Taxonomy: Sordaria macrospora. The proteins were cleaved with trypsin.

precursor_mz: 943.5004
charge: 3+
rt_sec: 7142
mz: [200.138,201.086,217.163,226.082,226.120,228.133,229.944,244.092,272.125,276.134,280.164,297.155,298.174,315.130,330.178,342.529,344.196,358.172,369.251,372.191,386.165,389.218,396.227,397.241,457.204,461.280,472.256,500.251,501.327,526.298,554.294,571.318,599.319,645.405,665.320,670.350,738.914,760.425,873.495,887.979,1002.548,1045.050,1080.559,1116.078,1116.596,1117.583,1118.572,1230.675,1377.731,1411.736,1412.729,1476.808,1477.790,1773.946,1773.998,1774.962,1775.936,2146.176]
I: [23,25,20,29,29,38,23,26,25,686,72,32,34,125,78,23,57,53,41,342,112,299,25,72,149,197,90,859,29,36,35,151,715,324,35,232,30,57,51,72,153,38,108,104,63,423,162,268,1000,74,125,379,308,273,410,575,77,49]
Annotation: 200.14: int(QV-CO); 201.09: int(AE); 226.08: int(EN-H2O); 228.13: int(QV); 244.09: int(EN); 272.13: int(AAE); 276.13: int(FQ); 280.16: int(PSI-H2O); 298.17: int(PSI); 315.13: int(AEN); 344.20: a3; 372.19: b3; 386.17: int(AAEN); 389.22: int(LFQ); 397.24: int(PSIV); 461.28: y4; 472.26: a4; 500.25: b4; 599.32: b5; 645.41: y6; 670.35: b6; 738.91: y13++; 760.43: y7; 1002.55: y9; 1117.58: y10; 1230.68: y11; 1377.73: y12; 1476.81: y13; 1774.00: y16
Candidate: (pyro)-QLFQVAAENAPSIVFIDEIDAIGTKR (near certain, 99%)
Chemical formula: C128H202N32O40; Monoisotopic mass: 2827.4756 Da; Mass error: +1.3 ppm; Cleavages seen: 13 of 25; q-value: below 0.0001; Organism: Sordaria macrospora; Observed mass: 2827.479 Da; Stretches of unproven order: Q1-F3, A7-A10, P11-I13, E18-I19, A21-I22, G23-R26